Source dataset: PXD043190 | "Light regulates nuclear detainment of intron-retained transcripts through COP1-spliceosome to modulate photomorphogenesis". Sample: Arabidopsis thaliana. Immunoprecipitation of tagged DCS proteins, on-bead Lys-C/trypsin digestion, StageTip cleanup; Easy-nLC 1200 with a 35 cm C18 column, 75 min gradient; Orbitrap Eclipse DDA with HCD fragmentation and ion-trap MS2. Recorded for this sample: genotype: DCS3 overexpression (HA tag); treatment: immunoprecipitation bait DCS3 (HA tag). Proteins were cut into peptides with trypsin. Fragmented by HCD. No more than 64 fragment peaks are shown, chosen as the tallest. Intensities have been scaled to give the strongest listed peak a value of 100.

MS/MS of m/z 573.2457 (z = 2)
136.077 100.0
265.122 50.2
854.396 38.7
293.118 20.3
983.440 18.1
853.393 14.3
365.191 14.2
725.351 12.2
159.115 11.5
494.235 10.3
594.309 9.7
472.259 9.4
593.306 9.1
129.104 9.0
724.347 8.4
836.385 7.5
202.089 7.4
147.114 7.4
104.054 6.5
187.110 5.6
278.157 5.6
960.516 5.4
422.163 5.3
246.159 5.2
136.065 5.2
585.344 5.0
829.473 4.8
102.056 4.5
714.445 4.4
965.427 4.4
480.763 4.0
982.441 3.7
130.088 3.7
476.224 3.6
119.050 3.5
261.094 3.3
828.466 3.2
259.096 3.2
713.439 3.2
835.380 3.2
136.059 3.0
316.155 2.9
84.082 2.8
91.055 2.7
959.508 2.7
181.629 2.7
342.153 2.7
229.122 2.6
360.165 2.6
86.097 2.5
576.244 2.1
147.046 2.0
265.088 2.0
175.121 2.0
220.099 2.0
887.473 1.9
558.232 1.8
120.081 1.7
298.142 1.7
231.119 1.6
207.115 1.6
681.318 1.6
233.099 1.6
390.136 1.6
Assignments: 147.114 (y1 +K), 278.157 (y2 +M), 365.191 (y3 +S), 494.235 (y4 +E), 593.306 (y5 +V), 724.347 (y6 +M), 853.393 (y7 +E), 982.441 (y8 +E), 293.118 (b2 +YE), 422.163 (b3 +E), 129.104 (y1-H2O), 130.088 (y1-NH3), 476.224 (y4-H2O), 835.380 (y7-H2O), 265.122 (a2), 229.122 (int(VE)), 231.119 (int(MV)), 233.099 (int(EM-CO)), 259.096 (int(EE)), 261.094 (int(EM)), 298.142 (int(VES-H2O)), 316.155 (int(VES)), 342.153 (int(EMV-H2O)), 360.165 (int(EMV)), 390.136 (int(EEM)), 84.082 (imm K-NH3), 102.056 (imm E), 104.054 (imm M), 136.077 (imm Y)
Best candidate: YEEMVESMK (firm)
PTMs: none | Matched intensity: 60% | Order not fixed by the main ion series: none